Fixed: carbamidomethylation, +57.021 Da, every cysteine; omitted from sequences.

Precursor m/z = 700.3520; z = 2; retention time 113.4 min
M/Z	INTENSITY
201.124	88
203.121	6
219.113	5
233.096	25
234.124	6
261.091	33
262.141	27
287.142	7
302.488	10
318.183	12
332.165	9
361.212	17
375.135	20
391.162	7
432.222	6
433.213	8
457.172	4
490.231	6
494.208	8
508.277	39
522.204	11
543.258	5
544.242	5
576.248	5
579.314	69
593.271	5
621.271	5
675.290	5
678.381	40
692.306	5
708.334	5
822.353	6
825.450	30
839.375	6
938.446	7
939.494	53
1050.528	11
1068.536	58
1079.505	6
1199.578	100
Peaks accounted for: 262.141 = y2+, 361.212 = y3+, 508.277 = y4+, 579.314 = y5+, 678.381 = y6+, 825.450 = y7+, 939.494 = y8+, 1068.536 = y9+, 1199.578 = y10+, 201.124 = b2+, 332.165 = b3+, 1050.528 = y9-H2O+, 219.113 = AF internal, 233.096 = ME-CO internal, 261.091 = ME internal, 318.183 = FVA internal, 375.135 = MEN internal, 391.162 = ENF internal, 432.222 = NFVA internal, 490.231 = ENFV internal, 522.204 = MENF internal
Top candidate: TVMENFVAFVDK
How sure: very strong
PTMs: none
Calculated monoisotopic mass: 1398.6853 Da
Error: +2.9 ppm
Backbone bonds with an ion: 9 of 11
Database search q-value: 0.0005
Neutral mass: 1398.689 Da
Order not shown by the fragments: T1-V2, D11-K12

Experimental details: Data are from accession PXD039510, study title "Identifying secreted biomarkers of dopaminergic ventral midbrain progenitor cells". The biological source of the sample is Homo sapiens. Experimental condition: method: label-free LC-MS/MS, Q Exactive HF-X. Digestion protease: trypsin. Fragmentation by HCD.